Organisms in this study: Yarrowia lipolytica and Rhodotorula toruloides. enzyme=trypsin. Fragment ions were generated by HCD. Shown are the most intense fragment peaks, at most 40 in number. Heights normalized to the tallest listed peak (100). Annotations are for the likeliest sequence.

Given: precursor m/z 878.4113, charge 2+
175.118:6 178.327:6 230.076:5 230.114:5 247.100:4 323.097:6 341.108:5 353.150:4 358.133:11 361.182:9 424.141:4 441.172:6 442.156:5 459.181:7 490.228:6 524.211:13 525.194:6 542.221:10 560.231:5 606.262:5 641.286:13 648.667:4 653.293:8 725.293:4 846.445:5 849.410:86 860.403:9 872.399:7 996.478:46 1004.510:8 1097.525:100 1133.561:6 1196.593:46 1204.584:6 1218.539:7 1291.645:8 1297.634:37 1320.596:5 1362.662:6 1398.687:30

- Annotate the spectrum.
  175.12 is y1 +R; 361.18 is y3 +GE; 490.23 is y4 +E; 653.29 is y5 +Y; 849.41 is y7 +PV; 996.48 is y8 +F; 1097.53 is y9 +T; 1196.59 is y10 +V; 1297.63 is y11 +T; 1398.69 is y12 +T; 230.08 is b2 +DN; 358.13 is b3 +Q; 459.18 is b4 +T; 560.23 is b5 +T; 341.11 is b3-NH3; 441.17 is b4-H2O; 442.16 is b4-NH3; 542.22 is b5-H2O; 641.29 is b6-H2O; 230.11 is internal QT

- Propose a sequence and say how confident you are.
  DNQTTVTFPVYEGER
How sure: secure, 99%

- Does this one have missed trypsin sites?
  No missed sites.

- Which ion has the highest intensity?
  Ion: y9. m/z: 1097.525. Corresponds to the last 9 residues (TFPVYEGER), charge 1+.